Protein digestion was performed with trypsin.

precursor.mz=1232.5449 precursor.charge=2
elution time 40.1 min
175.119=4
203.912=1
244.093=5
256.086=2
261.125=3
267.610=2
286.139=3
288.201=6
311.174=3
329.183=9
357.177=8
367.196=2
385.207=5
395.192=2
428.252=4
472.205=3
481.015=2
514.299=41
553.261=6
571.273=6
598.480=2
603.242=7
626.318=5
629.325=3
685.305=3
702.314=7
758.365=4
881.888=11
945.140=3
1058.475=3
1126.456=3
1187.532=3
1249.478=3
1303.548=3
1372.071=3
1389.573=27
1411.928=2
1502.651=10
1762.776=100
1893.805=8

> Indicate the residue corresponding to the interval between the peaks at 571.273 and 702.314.
Peak-to-peak difference 131.041; matches methionine (M), residue mass 131.040.

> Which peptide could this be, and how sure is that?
{"ADGLVDMPYISDENADEDPEIR": "confident"}

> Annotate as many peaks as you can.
{"1762.78": "y15", "514.30": "y4", "1389.57": "y12", "881.89": "y15^2+", "1502.65": "y13", "329.18": "a4", "357.18": "b4", "1893.81": "y16", "702.31": "b7", "553.26": "b6-H2O", "571.27": "b6", "288.20": "y2", "244.09": "b3", "385.21": "int DGLV", "758.37": "y6", "175.12": "y1", "286.14": "int DGL", "1058.48": "y9", "261.13": "int PY", "629.33": "y5", "1187.53": "y10"}

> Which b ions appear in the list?
b3, b4, b6 and b7.

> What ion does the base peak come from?
The ion y15 accounts for m/z 1762.776: the last 15 residues (PYISDENADEDPEIR), charge 1+.

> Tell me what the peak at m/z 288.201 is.
mz=288.201; ion=y2; description=the last 2 residues (IR), charge 1+